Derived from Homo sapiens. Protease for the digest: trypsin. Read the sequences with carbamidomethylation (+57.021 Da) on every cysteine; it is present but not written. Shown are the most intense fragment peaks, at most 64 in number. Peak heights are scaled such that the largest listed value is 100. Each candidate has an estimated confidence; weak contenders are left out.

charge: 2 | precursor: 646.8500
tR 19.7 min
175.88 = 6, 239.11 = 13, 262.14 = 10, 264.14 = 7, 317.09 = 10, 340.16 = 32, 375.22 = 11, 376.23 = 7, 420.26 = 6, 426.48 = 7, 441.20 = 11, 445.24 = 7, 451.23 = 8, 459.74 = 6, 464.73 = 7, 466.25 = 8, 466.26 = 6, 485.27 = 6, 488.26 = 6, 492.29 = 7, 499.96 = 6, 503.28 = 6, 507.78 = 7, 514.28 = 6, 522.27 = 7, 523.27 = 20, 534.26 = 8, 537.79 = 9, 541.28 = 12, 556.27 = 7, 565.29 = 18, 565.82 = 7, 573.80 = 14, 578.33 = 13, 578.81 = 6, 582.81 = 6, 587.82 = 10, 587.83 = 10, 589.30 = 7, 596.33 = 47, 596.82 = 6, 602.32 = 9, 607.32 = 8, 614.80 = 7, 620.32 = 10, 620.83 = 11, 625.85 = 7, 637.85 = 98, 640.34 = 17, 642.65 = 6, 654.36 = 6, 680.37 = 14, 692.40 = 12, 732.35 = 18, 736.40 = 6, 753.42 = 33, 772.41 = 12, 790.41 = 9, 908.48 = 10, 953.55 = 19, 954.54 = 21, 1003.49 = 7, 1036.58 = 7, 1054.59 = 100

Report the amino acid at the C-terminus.
Lysine, K.

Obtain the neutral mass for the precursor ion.
Subtract 1.00728 from the m/z and multiply the result by 2: 1291.685 Da.

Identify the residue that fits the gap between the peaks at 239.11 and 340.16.
The interval measures 101.05 and matches threonine (T), residue mass 101.05.

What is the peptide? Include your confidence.
THTTVIHQLDK
ID confidence: very strong, 99%
Lower-ranked matches: -

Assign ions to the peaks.
239.11 -> b2; 262.14 -> y2; 340.16 -> b3; 375.22 -> y3; 441.20 -> b4; 451.23 -> b8-NH3²⁺; 459.74 -> b8²⁺; 485.27 -> y4-H2O; 492.29 -> int(IHQL); 503.28 -> y4; 507.78 -> b9-NH3²⁺; 522.27 -> b5-H2O; 565.29 -> b10-NH3²⁺; 573.80 -> b10²⁺; 587.82 -> y10-NH3²⁺; 596.33 -> y10²⁺; 637.85 -> prec-H2O²⁺; 640.34 -> y5; 736.40 -> y6-NH3; 753.42 -> y6; 772.41 -> b7-H2O; 790.41 -> b7; 953.55 -> y8; 954.54 -> y8 13C; 1036.58 -> y9-H2O; 1054.59 -> y9

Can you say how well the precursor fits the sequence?
-2.3 ppm, based on a calculated m/z of 646.8515.

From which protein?
LETM1 domain-containing protein 1 (LETMD1, Q6P1Q0), residues 278 to 288.

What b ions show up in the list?
b2, b3, b4, b7, b8 and b10.

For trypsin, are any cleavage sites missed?
No site was missed.